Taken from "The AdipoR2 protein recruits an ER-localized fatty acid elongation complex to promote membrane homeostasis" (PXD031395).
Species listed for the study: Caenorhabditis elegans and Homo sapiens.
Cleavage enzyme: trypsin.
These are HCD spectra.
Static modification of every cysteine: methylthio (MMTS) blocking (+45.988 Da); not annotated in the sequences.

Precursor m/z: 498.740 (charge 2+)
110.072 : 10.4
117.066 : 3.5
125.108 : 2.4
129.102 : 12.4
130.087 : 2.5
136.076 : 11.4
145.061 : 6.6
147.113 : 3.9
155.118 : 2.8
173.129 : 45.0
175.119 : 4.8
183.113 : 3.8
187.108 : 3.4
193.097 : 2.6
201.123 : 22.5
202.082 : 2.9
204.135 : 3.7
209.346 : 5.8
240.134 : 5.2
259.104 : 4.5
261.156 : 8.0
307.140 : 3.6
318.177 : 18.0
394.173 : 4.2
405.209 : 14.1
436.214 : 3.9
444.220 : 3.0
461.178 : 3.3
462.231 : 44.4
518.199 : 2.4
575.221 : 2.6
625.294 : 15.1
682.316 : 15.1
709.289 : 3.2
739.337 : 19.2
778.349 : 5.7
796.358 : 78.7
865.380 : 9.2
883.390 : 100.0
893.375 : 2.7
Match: ISGGGYGSGGGK, near certain, 99%
Modifications: none | Chemical formula: C41H65N13O16 | Matched intensity: 89% | Bond coverage: 11 of 11 | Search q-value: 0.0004 | Species: Homo sapiens | Termini: one end was not made by the enzyme | Order not shown by the fragments: none
Annotated peaks:
110.072 : 10.4 unknown
117.066 : 3.5 internal SG-CO
125.108 : 2.4 unknown
129.102 : 12.4 y(1)-H2O
130.087 : 2.5 y(1)-NH3
136.076 : 11.4 Imm-Y
145.061 : 6.6 internal SG
147.113 : 3.9 y(1)
155.118 : 2.8 unknown
173.129 : 45.0 a(2)
175.119 : 4.8 unknown
183.113 : 3.8 b(2)-H2O
187.108 : 3.4 y(2)-NH3
193.097 : 2.6 unknown
201.123 : 22.5 b(2)
202.082 : 2.9 internal SGG
204.135 : 3.7 y(2)
209.346 : 5.8 unknown
240.134 : 5.2 b(3)-H2O
259.104 : 4.5 internal SGGG
261.156 : 8.0 y(3)
307.140 : 3.6 unknown
318.177 : 18.0 y(4)
394.173 : 4.2 unknown
405.209 : 14.1 y(5)
436.214 : 3.9 unknown
444.220 : 3.0 y(6)-H2O
461.178 : 3.3 unknown
462.231 : 44.4 y(6)
518.199 : 2.4 unknown
575.221 : 2.6 unknown
625.294 : 15.1 y(7)
682.316 : 15.1 y(8)
709.289 : 3.2 unknown
739.337 : 19.2 y(9)
778.349 : 5.7 y(10)-H2O
796.358 : 78.7 y(10)
865.380 : 9.2 y(11)-H2O
883.390 : 100.0 y(11)
893.375 : 2.7 unknown